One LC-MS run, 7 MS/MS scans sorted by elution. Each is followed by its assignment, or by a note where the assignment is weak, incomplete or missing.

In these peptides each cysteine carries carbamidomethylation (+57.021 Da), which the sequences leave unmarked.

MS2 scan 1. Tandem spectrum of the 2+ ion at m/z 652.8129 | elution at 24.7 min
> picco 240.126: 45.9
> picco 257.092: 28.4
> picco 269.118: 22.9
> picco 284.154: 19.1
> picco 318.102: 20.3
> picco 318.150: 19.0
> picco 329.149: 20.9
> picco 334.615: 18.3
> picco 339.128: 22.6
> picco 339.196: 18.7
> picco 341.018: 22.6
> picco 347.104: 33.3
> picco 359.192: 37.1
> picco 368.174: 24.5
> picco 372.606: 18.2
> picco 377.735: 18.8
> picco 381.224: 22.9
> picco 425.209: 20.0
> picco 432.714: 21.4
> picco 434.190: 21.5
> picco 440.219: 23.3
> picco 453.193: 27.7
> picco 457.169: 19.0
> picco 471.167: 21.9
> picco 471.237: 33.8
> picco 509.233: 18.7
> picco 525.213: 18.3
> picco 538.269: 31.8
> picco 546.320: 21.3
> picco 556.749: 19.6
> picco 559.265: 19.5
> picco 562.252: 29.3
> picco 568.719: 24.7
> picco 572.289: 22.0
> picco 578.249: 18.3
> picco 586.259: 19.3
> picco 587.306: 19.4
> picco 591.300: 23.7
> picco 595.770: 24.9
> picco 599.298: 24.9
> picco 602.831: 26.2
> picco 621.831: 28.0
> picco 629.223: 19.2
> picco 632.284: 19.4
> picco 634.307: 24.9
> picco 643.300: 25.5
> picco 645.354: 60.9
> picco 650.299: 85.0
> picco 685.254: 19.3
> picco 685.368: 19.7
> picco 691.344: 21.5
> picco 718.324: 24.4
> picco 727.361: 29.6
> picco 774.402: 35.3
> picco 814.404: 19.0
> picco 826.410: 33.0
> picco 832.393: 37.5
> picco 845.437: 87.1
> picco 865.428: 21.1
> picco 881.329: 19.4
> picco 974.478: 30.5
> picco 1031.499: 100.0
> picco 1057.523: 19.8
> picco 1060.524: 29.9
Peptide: ICGEAEGLQEAK (90%)
Elemental formula: C53H89N15O21S
Precursor mass error: +2.6 ppm
Cleavages seen: 5 of 11
Residues the ladder does not order: I1-C2, G7-K12
Peak assignments: y(10) (1031.499) | y(8) (845.437) | y(6) (645.354) | y(7) (774.402) | y(9) (974.478)

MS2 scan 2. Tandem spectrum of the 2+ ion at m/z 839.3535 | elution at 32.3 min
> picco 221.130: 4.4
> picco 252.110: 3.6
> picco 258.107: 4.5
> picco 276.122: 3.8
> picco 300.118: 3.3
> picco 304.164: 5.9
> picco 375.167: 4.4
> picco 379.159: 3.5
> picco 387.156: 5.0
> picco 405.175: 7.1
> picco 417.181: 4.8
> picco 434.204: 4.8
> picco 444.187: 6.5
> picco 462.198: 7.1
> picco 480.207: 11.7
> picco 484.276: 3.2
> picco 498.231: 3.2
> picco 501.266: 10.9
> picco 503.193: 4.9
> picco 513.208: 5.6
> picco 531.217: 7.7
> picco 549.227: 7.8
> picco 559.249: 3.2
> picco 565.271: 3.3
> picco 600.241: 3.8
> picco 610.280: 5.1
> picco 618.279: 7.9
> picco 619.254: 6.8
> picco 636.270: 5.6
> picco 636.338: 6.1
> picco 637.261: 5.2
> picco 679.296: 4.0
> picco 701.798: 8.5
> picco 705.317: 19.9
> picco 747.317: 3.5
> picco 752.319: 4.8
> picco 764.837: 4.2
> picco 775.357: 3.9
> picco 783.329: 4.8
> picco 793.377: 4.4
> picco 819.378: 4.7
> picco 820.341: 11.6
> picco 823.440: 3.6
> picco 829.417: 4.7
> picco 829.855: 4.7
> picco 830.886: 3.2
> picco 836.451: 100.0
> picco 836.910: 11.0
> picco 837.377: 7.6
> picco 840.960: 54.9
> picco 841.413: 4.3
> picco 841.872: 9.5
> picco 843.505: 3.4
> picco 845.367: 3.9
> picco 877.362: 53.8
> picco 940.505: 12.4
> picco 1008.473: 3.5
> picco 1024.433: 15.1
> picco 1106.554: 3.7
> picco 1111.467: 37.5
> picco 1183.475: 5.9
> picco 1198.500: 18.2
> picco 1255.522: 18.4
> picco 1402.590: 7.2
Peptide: SSTFGSSFGDSGQEER (99%)
Elemental formula: C68H100N20O30
Precursor mass error: +0.6 ppm
Cleavages seen: 11 of 15
Residues the ladder does not order: G12-E14, E15-R16
Peak assignments: y(8) (877.362) | y(10) (1111.467) | y(6) (705.317) | y(12) (1255.522) | y(11) (1198.500) | y(9) (1024.433) | b(5) (480.207) | y(7) (820.341) | y(13)^2 (701.798) | y(5) (618.279) | b(6)-H2O (549.227) | y(13) (1402.590) | b(4)-H2O (405.175) | b(5)-H2O (462.198) | y(12)-H2O^2 (619.254) | y(2) (304.164) | b(7)-H2O (636.270) | b(8)-H2O (783.329) | y(14)^2 (752.319) | b(3)-H2O (258.107) | b(3) (276.122) | internal FGSS (379.159)

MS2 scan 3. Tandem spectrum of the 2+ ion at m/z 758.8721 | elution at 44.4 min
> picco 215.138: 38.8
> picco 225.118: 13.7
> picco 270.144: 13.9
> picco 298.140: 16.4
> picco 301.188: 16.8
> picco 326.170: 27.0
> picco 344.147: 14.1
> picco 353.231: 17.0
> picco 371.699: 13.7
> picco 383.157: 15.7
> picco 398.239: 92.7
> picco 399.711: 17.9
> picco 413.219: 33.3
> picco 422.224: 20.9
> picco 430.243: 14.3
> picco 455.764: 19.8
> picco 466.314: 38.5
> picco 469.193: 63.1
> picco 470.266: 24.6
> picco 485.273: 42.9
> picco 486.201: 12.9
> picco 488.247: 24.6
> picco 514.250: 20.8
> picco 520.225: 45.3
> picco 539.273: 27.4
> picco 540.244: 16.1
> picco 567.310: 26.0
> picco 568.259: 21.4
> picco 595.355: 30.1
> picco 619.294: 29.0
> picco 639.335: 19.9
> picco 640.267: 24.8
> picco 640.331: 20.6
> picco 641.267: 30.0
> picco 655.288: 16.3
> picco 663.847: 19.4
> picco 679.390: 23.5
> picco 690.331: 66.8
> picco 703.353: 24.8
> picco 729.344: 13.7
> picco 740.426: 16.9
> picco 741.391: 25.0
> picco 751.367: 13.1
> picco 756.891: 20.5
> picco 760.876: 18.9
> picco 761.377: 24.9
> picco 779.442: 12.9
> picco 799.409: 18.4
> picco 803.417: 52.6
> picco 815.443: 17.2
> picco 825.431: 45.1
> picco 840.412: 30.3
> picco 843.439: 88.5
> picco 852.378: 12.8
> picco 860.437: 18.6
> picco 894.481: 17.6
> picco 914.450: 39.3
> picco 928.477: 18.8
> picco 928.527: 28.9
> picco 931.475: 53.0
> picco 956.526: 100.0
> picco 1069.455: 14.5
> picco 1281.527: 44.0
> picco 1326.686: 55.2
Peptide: ELEDVQLAVEDEK (90%)
Elemental formula: C64H105N15O27
Precursor mass error: -0.5 ppm
Cleavages seen: 5 of 12
Residues the ladder does not order: E1-V5, E10-K13
Peak assignments: y(6) (690.331) | b(4)-H2O (469.193) | y(8) (931.475) | y(7) (803.417) | y(4) (520.225) | y(8)-NH3 (914.450) | a(2) (215.138) | y(5) (619.294) | b(5)-H2O (568.259) | internal EDV (344.147)

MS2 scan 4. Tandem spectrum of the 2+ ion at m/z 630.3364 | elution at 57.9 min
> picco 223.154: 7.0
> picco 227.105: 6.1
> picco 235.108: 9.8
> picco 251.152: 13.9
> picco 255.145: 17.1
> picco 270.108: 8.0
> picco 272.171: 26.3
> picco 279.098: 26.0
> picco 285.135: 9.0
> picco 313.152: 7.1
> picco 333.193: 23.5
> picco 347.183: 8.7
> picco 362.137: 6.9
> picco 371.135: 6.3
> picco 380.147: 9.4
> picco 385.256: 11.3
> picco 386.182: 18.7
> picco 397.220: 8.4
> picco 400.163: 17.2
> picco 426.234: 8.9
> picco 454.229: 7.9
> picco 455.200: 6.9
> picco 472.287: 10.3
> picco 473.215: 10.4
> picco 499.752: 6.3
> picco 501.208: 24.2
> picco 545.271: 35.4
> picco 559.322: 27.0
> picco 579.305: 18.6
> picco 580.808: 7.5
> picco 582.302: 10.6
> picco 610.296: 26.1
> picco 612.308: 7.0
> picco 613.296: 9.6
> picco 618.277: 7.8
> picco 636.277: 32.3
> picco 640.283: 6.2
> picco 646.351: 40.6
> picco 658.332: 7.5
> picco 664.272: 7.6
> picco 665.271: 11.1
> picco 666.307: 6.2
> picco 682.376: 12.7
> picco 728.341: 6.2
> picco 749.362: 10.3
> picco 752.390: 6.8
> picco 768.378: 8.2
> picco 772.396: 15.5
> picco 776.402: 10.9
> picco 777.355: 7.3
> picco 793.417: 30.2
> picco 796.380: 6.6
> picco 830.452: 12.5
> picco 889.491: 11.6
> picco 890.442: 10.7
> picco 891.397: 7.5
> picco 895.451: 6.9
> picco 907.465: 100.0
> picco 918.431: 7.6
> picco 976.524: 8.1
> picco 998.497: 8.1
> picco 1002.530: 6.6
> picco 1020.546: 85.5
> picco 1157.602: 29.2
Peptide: VPSFFSTSIFK (90%)
Elemental formula: C62H90N12O16
Precursor mass error: -1.2 ppm
Cleavages seen: 3 of 10
Residues the ladder does not order: P2-S3, S6-K11
Peak assignments: y(6) (682.376) | y(8) (976.524) | y(10)^2 (580.808)

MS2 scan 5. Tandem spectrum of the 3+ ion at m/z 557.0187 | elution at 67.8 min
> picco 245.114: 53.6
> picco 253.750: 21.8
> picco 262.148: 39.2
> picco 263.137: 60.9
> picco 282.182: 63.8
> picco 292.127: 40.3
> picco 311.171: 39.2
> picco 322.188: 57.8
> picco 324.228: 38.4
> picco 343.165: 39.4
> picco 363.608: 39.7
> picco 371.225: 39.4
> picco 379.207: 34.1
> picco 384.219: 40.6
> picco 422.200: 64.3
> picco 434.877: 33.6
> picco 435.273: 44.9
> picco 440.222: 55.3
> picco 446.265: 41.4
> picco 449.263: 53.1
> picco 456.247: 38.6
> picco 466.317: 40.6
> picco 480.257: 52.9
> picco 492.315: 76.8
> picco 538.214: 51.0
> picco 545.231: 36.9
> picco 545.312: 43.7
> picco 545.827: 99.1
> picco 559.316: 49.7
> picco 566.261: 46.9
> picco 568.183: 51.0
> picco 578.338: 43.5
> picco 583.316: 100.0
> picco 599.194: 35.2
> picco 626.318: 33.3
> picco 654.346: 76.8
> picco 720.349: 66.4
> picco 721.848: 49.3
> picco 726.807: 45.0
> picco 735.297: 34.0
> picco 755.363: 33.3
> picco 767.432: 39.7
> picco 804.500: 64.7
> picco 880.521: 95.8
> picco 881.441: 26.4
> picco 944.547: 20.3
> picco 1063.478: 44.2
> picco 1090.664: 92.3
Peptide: ALLPALPLLIAHLGEK (90%)
Elemental formula: C80H137N19O19
Precursor mass error: +0.3 ppm
Cleavages seen: 6 of 15
Residues the ladder does not order: A1-L6, P7-L8, L13-K16
Peak assignments: y(5) (583.316) | y(10)^2 (545.827) | y(8) (880.521) | y(10) (1090.664) | internal PALPL (492.315) | y(6) (654.346) | y(4) (446.265) | y(7)^2 (384.219) | y(7) (767.432) | internal LLP (324.228) | internal AHLG (379.207)

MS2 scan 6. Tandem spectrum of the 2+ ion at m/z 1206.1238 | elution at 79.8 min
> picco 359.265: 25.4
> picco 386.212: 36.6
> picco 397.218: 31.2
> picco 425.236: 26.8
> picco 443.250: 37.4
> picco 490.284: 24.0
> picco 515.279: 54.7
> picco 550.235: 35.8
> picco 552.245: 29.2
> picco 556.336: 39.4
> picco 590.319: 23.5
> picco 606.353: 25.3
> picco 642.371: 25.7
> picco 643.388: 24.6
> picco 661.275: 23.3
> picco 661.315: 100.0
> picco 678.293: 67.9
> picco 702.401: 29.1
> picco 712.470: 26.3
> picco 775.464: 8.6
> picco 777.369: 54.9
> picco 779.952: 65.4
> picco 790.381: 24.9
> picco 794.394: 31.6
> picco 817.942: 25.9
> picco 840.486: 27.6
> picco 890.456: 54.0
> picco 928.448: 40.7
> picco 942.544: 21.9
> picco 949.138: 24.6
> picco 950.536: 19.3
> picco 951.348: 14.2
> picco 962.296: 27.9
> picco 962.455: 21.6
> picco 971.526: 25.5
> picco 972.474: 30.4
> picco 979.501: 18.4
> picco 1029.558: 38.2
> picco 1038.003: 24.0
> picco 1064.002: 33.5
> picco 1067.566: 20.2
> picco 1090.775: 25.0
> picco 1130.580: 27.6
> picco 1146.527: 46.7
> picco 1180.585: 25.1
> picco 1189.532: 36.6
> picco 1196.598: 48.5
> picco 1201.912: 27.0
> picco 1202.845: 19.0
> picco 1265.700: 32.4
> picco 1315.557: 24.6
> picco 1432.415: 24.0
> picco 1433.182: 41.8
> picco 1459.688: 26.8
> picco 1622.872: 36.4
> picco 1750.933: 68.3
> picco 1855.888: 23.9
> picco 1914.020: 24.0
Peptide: TLLDIPLWEIADLEQPSGTGDK (90%)
Elemental formula: C108H171N25O37
Precursor mass error: +2.6 ppm
Cleavages seen: 6 of 21
Residues the ladder does not order: T1-D4, P6-W8, E9-A11, D12-E14, P16-K22
Peak assignments: y(7) (661.315) | b(15) (1750.933) | y(11) (1146.527) | y(17)^2 (928.448) | b(5) (556.336) | b(4) (443.250) | b(14) (1622.872) | b(11) (1265.700) | b(4)-H2O (425.236) | y(14) (1459.688) | y(17) (1855.888)

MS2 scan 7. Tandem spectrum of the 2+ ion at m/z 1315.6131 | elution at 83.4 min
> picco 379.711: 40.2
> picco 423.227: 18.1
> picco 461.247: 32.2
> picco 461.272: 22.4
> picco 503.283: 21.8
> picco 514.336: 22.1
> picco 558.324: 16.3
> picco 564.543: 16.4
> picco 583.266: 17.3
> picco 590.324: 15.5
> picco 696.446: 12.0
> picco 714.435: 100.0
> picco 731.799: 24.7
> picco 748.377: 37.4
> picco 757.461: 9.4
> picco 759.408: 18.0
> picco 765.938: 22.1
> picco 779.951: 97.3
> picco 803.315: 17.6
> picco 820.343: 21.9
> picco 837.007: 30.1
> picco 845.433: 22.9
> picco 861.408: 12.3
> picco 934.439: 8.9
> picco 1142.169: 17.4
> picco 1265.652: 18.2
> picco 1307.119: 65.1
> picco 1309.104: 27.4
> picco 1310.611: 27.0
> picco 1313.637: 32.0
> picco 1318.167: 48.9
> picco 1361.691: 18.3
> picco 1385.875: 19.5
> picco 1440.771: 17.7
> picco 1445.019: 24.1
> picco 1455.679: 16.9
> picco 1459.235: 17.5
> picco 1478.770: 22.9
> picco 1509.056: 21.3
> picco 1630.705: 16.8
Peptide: ALSETLDMNSLLNM(ox)FADWTASQR (60%); alternatively something else (40%)
Peak assignments: p-NH3^2 (1307.119) | y(6) (748.377) | y(4) (461.247) | y(12) (1455.679) | b(8) (861.408) | y(8) (934.439)

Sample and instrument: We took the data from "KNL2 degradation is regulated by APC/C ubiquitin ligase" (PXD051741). organism=Arabidopsis thaliana. Conditions of this sample: extract: IgG bead affinity purification, in-gel tryptic digest. Enzymatic digestion was performed using trypsin. The spectra were recorded on maXis.